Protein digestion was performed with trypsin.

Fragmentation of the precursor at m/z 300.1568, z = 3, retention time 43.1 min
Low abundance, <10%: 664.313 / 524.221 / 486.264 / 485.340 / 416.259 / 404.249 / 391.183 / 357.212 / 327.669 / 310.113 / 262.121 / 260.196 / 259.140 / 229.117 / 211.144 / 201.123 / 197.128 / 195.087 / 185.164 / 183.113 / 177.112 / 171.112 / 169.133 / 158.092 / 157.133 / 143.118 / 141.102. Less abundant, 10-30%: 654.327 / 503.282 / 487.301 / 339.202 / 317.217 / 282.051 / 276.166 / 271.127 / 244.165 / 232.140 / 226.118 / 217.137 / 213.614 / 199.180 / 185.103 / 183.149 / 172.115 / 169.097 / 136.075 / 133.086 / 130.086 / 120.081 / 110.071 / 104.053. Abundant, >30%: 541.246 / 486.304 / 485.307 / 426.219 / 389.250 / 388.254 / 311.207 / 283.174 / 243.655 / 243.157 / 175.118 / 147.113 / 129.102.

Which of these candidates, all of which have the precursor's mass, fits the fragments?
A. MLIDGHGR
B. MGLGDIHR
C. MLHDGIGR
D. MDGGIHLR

Final answer: A, MLIDGHGR. The b and y ion matches total 9 for A, 1 for B, 5 for C and 1 for D.

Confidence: high
Peak labels:
y1	175.118
y2	232.140
y3^2	185.103
y4	426.219
y4^2	213.614
y5	541.246
y5^2	271.127
y6	654.327
y6^2	327.669
y1-NH3	158.092
y5-NH3	524.221
y5-H2O^2	262.121
a2	217.137
DGH internal	310.113
imm(M)	104.053
imm(H)	110.071